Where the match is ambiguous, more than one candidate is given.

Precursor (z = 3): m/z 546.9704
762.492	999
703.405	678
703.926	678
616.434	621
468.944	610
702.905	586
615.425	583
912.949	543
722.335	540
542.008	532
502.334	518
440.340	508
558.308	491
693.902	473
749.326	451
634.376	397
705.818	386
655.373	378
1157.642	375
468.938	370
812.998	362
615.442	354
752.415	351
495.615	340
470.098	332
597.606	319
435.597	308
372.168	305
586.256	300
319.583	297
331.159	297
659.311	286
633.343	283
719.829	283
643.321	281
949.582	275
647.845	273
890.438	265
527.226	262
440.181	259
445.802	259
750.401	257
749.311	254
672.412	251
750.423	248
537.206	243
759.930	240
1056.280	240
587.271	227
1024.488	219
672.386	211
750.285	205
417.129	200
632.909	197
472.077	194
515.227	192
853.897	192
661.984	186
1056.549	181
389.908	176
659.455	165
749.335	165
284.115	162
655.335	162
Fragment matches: 762.492 y6 | 703.405 y11(2+) isotope | 702.905 y11(2+) | 615.425 y5 | 502.334 y4 | 693.902 y11-H2O(2+) | 749.326 b6 | 634.376 y10(2+) | 468.938 y11(3+) | 372.168 b3 | 586.256 b5 | 445.802 y7(2+) | 1024.488 b8 | 515.227 internal HDVY
Hits: {"SFHDVYKFIRLLT": "confident"}
Explained intensity: 29%
Source protein: Kynureninase (Kynu, Q9CXF0)
Position in protein: 443-455
Organism: Mus musculus
Measured neutral mass: 1637.889 Da

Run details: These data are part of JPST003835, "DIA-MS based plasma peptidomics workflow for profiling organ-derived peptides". Species of origin: Mus musculus. The sample: material: liver; extract: endogenous peptide extract. The analysis was done without digesting the sample with a protease. The peptides were measured on timsTOF HT.